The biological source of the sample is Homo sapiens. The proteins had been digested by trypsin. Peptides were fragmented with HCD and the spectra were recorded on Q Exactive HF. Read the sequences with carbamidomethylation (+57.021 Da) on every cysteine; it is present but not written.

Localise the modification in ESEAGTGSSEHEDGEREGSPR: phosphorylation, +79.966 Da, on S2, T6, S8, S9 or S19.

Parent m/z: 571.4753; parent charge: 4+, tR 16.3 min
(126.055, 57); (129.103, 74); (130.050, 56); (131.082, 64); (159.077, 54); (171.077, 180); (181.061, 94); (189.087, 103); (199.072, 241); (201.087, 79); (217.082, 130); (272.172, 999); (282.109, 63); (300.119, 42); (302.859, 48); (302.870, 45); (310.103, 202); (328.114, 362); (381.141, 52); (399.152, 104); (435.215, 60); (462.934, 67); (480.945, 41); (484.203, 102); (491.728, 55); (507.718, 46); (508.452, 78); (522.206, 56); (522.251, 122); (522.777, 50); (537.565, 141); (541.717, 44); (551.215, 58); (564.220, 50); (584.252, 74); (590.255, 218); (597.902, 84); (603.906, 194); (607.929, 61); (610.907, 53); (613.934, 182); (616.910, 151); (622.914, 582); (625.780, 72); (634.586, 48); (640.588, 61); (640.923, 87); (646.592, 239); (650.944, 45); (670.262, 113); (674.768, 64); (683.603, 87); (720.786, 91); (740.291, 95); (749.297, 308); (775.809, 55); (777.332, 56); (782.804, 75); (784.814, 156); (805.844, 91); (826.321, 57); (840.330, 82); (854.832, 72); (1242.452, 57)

The assignment to S19 agrees with y8++ at 484.203, y9++ at 541.717 and y11++ at 674.768, while the assignment to S9 does not. Localization to S19 is in line with y8++ at 484.203, y11++ at 674.768 and y13++ at 782.804; localization to S8 is not. Compatible with y8++ at 484.203, y13++ at 782.804 and y15++ at 854.832: S19. Not compatible: T6. The location is S19: ESEAGTGSSEHEDGEREGS[+79.9663]PR.

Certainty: 99%
Explained peaks:
m/z 131.082: int GT-CO
m/z 159.077: int GT
m/z 189.087: a2
m/z 199.072: b2-H2O
m/z 201.087: int EA
m/z 217.082: b2
m/z 272.172: y2
m/z 328.114: b3-H2O
m/z 399.152: b4-H2O
m/z 435.215: y8-H3PO4++
m/z 484.203: y8++
m/z 522.206: y13+++
m/z 541.717: y9++
m/z 551.215: y14+++
m/z 603.906: y16+++
m/z 622.914: y17+++
m/z 625.780: y11-H3PO4++
m/z 646.592: y18+++
m/z 674.768: y11++
m/z 777.332: y14-H3PO4++
m/z 782.804: y13++
m/z 805.844: y15-H3PO4++
m/z 826.321: y14++
m/z 854.832: y15++